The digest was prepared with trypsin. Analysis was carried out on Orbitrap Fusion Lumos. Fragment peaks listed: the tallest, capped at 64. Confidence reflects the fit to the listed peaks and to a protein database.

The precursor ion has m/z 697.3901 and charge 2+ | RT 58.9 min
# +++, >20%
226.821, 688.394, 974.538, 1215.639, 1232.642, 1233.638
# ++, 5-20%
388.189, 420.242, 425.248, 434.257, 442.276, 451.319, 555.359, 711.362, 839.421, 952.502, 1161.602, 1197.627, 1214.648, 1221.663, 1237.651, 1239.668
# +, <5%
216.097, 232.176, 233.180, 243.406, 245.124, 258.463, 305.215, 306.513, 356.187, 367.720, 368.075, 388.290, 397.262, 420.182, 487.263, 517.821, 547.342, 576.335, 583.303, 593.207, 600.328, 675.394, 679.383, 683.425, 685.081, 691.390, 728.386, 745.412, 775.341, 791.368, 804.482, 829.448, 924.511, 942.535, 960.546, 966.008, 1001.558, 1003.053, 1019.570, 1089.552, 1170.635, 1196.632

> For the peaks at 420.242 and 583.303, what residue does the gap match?
The gap comes to 163.061. The residue that fits is tyrosine (Y), residue mass 163.063.

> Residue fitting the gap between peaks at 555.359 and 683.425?
Between the peaks lies a gap of 128.066, matching glutamine (Q), for which the residue mass is 128.059.

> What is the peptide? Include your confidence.
(tmtpro)-DYQQLPGLR (98%)

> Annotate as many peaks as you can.
305.215,intact tag
420.242,b1
425.248,y4-NH3
442.276,y4
555.359,y5
583.303,b2
683.425,y6
711.362,b3
839.421,b4
924.511,a5
952.502,b5
974.538,y8
1089.552,b7-NH3

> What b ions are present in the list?
b1, b2, b3, b4 and b5.

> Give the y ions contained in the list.
y4, y5, y6 and y8.